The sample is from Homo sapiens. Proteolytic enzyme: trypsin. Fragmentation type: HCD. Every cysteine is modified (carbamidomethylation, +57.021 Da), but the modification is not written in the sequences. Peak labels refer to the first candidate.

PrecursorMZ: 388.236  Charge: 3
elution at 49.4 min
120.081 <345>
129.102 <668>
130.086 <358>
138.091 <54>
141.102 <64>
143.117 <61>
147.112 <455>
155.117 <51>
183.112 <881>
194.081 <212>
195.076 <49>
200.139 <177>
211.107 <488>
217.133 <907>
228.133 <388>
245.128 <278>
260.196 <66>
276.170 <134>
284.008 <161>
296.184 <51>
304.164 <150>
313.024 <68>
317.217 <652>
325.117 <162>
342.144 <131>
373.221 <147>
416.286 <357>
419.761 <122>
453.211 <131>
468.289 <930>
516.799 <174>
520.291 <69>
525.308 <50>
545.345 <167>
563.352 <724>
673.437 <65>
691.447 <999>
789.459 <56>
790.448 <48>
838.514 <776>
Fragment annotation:
- y6, 691.447
- y8^2, 468.289
- int. PF-CO, 217.133
- y7, 838.514
- y5, 563.352
- y1-H2O, 129.102
- y3, 317.217
- b2-NH3, 211.107
- y1, 147.112
- b2, 228.133
- y1-NH3, 130.086
- y4, 416.286
- F immonium, 120.081
- int. PF, 245.128
- a2, 200.139
- y9-NH3^2, 516.799
- int. FVG, 304.164
- int. PFK, 373.221
- int. FK, 276.170
- y7^2, 419.761
- int. PFKF, 520.291
- y2, 260.196
- y9^2, 525.308
Possible sequences:
* LNPFKFVGLK: 0.99
Modified residues: none
Monoisotopic mass: 1161.6910 Da
Share of listed intensity explained: 80%
Cleavages seen: 9 of 9
Source protein: Snurportin-1 (SNUPN, O95149)
Organism: Homo sapiens
Measured neutral mass: 1161.686 Da